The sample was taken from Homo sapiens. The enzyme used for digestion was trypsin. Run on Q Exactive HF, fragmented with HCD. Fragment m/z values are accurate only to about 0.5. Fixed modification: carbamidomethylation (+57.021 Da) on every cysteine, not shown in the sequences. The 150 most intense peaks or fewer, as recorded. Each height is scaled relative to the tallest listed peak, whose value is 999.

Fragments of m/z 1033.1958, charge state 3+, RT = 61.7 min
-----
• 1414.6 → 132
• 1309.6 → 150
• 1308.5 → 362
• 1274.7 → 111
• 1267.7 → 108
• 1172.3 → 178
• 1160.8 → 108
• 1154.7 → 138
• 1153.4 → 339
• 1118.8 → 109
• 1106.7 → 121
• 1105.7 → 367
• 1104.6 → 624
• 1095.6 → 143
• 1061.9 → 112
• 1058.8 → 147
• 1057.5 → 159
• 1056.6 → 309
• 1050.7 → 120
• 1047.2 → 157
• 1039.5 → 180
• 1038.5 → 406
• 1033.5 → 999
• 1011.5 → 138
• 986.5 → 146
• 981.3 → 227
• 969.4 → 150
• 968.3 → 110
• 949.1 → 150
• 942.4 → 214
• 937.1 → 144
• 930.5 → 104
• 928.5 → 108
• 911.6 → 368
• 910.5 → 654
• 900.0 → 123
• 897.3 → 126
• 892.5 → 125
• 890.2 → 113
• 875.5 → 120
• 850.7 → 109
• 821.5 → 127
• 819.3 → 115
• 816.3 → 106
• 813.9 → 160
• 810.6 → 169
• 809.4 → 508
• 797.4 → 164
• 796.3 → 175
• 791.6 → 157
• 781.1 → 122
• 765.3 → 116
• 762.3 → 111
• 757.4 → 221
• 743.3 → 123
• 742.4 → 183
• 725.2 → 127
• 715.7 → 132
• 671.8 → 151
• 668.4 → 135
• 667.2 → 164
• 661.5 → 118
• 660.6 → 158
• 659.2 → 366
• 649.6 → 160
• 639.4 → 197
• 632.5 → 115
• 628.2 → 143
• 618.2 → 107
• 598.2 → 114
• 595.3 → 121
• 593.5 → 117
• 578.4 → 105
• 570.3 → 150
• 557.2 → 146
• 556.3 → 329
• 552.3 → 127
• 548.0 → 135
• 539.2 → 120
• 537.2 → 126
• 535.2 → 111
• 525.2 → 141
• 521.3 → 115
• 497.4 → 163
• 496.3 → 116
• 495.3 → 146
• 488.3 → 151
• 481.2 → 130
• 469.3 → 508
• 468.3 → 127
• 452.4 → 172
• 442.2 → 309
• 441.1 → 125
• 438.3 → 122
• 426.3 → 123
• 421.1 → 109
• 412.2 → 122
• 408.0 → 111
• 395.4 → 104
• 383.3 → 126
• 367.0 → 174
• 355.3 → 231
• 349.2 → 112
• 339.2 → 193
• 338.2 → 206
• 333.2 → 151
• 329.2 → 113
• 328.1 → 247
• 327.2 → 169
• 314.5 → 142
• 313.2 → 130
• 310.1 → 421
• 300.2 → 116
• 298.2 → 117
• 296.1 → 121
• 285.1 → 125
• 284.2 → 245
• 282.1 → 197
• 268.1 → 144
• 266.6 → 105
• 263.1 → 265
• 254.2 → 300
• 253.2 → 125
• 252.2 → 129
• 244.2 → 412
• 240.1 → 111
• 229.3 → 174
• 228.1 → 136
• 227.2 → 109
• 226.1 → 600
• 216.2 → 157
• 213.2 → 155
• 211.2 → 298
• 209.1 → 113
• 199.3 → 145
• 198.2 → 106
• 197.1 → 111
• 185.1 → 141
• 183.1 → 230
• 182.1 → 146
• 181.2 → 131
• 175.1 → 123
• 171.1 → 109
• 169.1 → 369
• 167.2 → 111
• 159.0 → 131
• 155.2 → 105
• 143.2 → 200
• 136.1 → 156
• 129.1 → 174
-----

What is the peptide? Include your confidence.
1. KLAGVHALQASELVVTYFFCGEEIPYR | high, 98%

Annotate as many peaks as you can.
m/z 136.1: imm Y
m/z 175.1: y1+
m/z 313.2: b3+
m/z 338.2: y2+
m/z 469.3: b5+
m/z 809.4: b16++
m/z 910.5: y23+++
m/z 1011.5: y16++
m/z 1038.5: b19++
m/z 1154.7: y19++

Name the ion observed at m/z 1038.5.
At m/z 1038.5 the ion is b19++, which denotes the first 19 residues (KLAGVHALQASELVVTYFF), charge 2+.

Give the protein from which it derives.
Axin-2 (AXIN2, Q9Y2T1), residues 752 to 778.

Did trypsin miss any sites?
n = 1; after K1.